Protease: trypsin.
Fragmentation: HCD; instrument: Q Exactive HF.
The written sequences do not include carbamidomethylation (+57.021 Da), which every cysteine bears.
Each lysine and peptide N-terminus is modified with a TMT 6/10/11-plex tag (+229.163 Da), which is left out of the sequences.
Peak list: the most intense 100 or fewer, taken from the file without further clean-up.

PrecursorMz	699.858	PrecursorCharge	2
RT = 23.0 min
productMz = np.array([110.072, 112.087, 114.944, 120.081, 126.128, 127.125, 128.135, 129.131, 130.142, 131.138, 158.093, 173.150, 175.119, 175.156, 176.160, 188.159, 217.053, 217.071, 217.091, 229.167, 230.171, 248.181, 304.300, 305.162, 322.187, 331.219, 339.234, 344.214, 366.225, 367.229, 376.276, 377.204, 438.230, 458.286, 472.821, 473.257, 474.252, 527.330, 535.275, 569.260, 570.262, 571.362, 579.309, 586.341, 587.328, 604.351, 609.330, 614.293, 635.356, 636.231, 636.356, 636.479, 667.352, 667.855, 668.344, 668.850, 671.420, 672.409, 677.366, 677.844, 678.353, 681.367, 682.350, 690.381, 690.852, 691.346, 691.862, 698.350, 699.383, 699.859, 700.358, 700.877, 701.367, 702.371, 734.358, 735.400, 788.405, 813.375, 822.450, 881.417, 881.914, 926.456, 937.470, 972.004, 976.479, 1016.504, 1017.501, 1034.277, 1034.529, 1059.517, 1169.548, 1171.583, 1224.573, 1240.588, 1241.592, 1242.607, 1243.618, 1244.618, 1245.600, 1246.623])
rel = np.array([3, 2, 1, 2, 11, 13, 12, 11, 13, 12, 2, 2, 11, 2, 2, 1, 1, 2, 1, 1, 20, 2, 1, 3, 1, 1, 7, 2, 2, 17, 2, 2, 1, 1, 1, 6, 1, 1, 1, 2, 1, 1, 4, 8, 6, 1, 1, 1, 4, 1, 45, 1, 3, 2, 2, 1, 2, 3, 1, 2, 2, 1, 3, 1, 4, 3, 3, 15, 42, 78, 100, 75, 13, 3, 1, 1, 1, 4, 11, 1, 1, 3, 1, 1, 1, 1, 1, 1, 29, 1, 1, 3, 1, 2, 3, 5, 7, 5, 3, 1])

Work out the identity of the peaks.
112.09 [imm. R-NH3], 120.08 [imm. F], 126.13 [reporter ion], 127.13 [reporter ion], 128.14 [reporter ion], 129.13 [reporter ion], 130.14 [reporter ion], 131.14 [reporter ion], 158.09 [y1-NH3], 175.12 [y1], 230.17 [intact tag], 305.16 [y2-NH3], 322.19 [y2], 344.21 [b1], 473.26 [b2], 586.34 [b3], 690.85 [parent-H2O(2+)], 699.86 [parent(2+)], 700.36 [parent(2+) isotope], 788.41 [b5], 813.38 [y7], 926.46 [y8], 976.48 [b7], 1059.52 [b8-H2O], 1224.57 [b9]

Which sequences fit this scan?
NEIN[Deamidated]STSTFR
Certainty: 0.90

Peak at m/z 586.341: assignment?
m/z 586.341 = b3; the first 3 residues (NEI), charge 1+.

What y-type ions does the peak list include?
y1, y2, y7 and y8.